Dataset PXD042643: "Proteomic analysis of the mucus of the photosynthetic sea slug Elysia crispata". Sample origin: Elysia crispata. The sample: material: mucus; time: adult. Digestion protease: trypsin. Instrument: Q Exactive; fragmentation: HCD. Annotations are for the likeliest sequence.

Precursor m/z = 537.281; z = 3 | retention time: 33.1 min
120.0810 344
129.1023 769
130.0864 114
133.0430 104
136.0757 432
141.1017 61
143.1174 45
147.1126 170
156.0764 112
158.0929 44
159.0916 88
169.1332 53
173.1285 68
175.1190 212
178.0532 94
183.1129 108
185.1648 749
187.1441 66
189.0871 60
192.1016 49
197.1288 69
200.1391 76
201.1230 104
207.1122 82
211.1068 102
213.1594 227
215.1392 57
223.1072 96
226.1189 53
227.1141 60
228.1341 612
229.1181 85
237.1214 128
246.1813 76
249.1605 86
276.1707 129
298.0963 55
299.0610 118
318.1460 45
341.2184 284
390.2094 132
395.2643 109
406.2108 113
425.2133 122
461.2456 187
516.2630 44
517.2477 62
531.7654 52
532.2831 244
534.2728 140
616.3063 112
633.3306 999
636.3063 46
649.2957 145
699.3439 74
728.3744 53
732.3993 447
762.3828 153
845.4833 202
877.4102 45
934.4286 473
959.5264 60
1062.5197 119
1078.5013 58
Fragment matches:
y1 147.1126
y2 246.1813
y3 406.2108
y4 534.2728
y5 649.2957
y6 762.3828
y7 877.4102
y8 934.4286
y9 1062.5197
y9^2+ 531.7654
y12^2+ 699.3439
b2 213.1594
y1-H2O 129.1023
y1-NH3 130.0864
y4-H2O 516.2630
y4-NH3 517.2477
a2 185.1648
immonium F 120.0810
immonium C(cam) 133.0430
Peptide: VLTSFKGDIDQC[Carbamidomethyl]VK - 0.99
PTMs: carbamidomethylation on C12
Molecular formula: C70H116N18O23S
Calculated monoisotopic mass: 1608.8181 Da
Explained intensity: 38%
Bonds covered: 10 of 13
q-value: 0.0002
Order taken from the database: V1-L2, T3-F5